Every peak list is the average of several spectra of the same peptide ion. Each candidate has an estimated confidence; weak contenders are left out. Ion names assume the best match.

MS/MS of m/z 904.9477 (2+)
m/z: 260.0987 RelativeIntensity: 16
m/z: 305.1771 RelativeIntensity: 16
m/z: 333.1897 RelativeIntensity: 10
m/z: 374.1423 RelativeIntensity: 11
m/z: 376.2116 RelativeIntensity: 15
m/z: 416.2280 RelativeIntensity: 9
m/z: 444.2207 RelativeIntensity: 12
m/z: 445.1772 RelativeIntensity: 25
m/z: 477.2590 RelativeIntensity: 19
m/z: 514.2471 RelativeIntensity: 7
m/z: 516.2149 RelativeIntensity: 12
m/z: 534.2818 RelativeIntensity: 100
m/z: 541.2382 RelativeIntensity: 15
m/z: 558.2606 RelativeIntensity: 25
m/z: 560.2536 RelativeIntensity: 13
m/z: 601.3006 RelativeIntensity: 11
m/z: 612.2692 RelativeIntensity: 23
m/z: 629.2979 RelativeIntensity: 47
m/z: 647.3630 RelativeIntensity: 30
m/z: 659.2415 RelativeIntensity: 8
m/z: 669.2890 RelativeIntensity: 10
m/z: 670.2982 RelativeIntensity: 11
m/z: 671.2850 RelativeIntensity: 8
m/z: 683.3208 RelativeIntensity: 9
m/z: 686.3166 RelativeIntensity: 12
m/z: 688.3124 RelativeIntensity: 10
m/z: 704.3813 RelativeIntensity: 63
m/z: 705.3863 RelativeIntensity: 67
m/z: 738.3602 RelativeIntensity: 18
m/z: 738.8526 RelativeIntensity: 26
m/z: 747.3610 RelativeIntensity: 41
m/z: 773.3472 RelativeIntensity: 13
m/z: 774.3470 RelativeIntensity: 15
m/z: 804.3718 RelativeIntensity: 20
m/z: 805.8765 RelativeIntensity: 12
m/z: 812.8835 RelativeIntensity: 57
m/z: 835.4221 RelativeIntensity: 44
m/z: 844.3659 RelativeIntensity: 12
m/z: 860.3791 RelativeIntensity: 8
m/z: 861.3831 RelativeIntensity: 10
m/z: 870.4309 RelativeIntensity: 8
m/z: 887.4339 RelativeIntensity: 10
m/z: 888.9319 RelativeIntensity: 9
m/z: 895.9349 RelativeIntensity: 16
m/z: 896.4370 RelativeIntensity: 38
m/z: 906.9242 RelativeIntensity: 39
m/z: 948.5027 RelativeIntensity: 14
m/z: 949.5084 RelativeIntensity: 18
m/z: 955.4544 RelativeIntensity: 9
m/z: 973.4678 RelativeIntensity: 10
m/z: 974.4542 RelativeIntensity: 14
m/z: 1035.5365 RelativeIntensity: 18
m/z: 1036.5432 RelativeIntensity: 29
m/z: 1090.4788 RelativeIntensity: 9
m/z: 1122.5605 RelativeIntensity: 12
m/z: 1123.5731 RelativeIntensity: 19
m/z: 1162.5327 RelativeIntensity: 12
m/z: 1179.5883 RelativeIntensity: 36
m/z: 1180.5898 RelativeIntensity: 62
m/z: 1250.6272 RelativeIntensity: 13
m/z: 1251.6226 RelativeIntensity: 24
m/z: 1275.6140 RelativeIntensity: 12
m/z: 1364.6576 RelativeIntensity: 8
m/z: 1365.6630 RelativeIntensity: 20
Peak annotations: 260.0987 is internal MQ; 305.1771 is y3; 376.2116 is y4; 416.2280 is a4; 444.2207 is b4; 477.2590 is y5; 534.2818 is y6; 541.2382 is b5-H2O; 612.2692 is b6-H2O; 647.3630 is y7; 669.2890 is b7-H2O; 670.2982 is b7-NH3; 683.3208 is y15++; 704.3813 is y8; 738.3602 is y16-H2O++; 738.8526 is y16-NH3++; 747.3610 is y16++; 774.3470 is b8; 804.3718 is y17-NH3++; 812.8835 is y17++; 835.4221 is y9; 861.3831 is b9; 895.9349 is prec-H2O++; 896.4370 is prec-NH3++; 948.5027 is y10; 974.4542 is b10; 1035.5365 is y11; 1122.5605 is y12; 1162.5327 is b12; 1179.5883 is y13; 1250.6272 is y14; 1275.6140 is b13; 1365.6630 is y15
Putative IDs:
- AIMQN(deam)AGSSLMGIGTATGK (very high)
Cleavages seen: 15 of 18; Residues whose order the peaks leave open: A1-I2, T17-K19

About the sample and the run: Species of origin: Zea mays. Tandem mass spectra were obtained by CID.